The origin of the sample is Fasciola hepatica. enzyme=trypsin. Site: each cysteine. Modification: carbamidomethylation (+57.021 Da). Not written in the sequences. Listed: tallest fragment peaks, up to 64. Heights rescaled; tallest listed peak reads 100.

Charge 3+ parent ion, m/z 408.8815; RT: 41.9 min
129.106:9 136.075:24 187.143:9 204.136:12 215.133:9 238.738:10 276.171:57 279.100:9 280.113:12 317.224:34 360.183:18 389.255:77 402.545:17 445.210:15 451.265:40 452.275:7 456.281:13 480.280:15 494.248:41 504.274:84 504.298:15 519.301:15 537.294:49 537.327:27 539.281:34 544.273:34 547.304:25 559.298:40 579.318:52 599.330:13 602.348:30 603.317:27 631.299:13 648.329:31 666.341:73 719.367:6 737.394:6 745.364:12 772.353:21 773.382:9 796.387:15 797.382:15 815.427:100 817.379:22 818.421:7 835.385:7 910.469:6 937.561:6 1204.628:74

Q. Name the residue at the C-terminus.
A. Lysine [K].

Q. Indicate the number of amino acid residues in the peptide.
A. Number of residues: 11.

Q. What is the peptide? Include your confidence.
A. MKEVAEGYLGK - very strong

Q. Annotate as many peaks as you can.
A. y6 at 666.341 | y5 at 537.294 | b5 at 559.298 | y3 at 317.224 | y6-H2O at 648.329 | y10^2+ at 547.304 | immonium Y at 136.075 | y4 at 480.280 | y2 at 204.136 | b7 at 745.364 | y7-H2O at 719.367 | y7 at 737.394

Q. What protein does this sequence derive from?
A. Heat shock protein 70 (HSP70, B1NI98), residues 124 to 134.

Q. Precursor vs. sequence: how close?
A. Computed m/z 408.8813, giving +0.5 ppm error.